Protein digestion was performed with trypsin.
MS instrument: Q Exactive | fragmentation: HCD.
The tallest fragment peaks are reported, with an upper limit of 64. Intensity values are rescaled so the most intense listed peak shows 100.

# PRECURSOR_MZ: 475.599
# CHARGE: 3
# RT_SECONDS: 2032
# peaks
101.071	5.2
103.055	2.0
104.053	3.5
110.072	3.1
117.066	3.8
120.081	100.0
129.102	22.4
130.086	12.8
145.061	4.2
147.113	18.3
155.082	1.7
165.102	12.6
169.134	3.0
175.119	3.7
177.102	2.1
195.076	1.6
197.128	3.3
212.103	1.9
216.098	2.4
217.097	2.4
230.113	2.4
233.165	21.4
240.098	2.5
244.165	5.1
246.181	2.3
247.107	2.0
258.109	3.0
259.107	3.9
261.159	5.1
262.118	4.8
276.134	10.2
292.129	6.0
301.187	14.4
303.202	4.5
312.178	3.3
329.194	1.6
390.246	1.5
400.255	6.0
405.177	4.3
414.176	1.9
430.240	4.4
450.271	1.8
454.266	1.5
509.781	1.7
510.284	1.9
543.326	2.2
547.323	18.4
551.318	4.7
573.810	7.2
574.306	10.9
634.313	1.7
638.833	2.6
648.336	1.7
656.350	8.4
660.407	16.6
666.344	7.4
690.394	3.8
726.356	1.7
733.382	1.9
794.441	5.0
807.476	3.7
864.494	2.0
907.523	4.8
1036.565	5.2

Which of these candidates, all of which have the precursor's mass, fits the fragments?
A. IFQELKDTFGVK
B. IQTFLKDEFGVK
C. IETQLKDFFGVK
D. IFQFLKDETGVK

Result: A, IFQELKDTFGVK. Counting the matched b and y ions gives 12 for A, 5 for B, 5 for C and 6 for D.

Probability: 99%
Peaks accounted for:
- 101.071: imm. Q
- 120.081: imm. F
- 129.102: y1-H2O
- 130.086: y1-NH3
- 147.113: y1
- 230.113: int. QE-CO
- 233.165: a2
- 240.098: int. QE-H2O
- 246.181: y2
- 258.109: int. QE
- 261.159: b2
- 276.134: int. FQ
- 303.202: y3
- 405.177: int. FQE
- 450.271: y4
- 454.266: y8²⁺
- 509.781: y9-H2O²⁺
- 510.284: y9-H2O²⁺ M+1
- 551.318: y5
- 573.810: y10-H2O²⁺
- 574.306: y10-NH3²⁺
- 648.336: y6-H2O
- 656.350: y11²⁺
- 666.344: y6
- 794.441: y7
- 907.523: y8
- 1036.565: y9
Probably mixed in: SGFIFVGPK/2 at m/z 476.27, with b2 145.061, y2 244.165, b3 292.129, y3 301.187, y4 400.255, y5 547.323, y6 660.407, y7 807.476, y8 864.494